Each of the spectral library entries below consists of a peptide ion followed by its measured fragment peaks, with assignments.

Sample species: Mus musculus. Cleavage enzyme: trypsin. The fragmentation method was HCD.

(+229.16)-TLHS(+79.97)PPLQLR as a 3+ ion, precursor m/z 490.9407
101.071 4 Q immonium
110.072 64 H immonium
112.087 3 R-NH3 immonium
115.087 2
116.071 3
139.086 4
158.092 6 y1-NH3
167.081 4
175.119 18 y1
179.093 3
183.149 4 int PL-CO
211.144 2 int PL
230.170 8 cleaved tag
242.150 2 int LQ
248.181 2
251.150 2 int LH
264.134 3
271.176 3 y2-NH3
276.145 5
277.186 5
287.191 3
288.203 3 y2
291.184 6 b3++
303.223 3 a1
311.697 7
313.207 2
313.702 5 y5++
320.171 2
325.694 20 b4-H3PO4++
331.217 23 b1
339.202 8 int PLQ
360.223 100
362.229 8 y6++
374.221 23 b5-H3PO4++
374.683 2 b4++
381.223 2
382.207 2
399.234 2 y3-NH3
400.275 2
408.749 4
416.262 7 y3
416.306 8 a2
426.291 3 b2-H2O
436.256 2 int PPLQ
444.301 39 b2
452.283 2 int PLQL
458.280 45 precursor-H3PO4+++
465.268 7 y8-H3PO4++
465.293 4
479.290 7 b7-H3PO4++
487.803 3
529.346 13 y4
543.319 5 b8-H3PO4++
553.366 3 a3
581.360 4 b3
609.370 4 y5-NH3
626.398 63 y5
650.382 11 b4-H3PO4
706.424 2 y6-NH3
723.450 17 y6
790.456 2
792.471 5 y7-H3PO4
820.466 5
929.525 2 y8-H3PO4
Conf.: 0.99

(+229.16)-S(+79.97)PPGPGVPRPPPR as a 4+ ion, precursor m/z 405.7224
110.072 47
112.087 11 R-NH3 immonium
115.087 8
120.081 3
136.076 3
155.081 27
158.092 8 y1-NH3
167.081 3
169.133 28
173.149 6
175.119 35 y1
176.160 6
184.628 85
192.077 3
197.103 17
197.128 7
212.103 8 int GPG
212.139 9
230.170 18 cleaved tag
233.155 9
234.650 7
237.134 7
239.150 28
248.181 17
254.161 8 y2-H2O
255.145 33 y2-NH3
261.661 100
271.151 12
271.197 3
272.171 37 y2
273.213 5
275.658 11
282.143 10
283.176 7
288.684 3
299.191 23
307.188 9
311.194 13
318.544 3
322.186 5
351.706 7 y6-NH3++
352.254 41
360.218 10 y6++
371.239 3
376.275 6
396.243 11 b2-H3PO4
396.708 3
397.169 20 b1
438.264 32 y8++
449.250 6 y4-NH3
453.257 31
466.277 20 y4
468.293 90
471.267 3
486.790 41 y9++
494.221 6 b2
515.301 27 y10++
548.283 7
550.311 9
563.828 6 y11++
564.330 7 y11++ isotope
621.382 9
702.404 20 y6-NH3
858.494 6 y8-NH3
Conf.: 0.99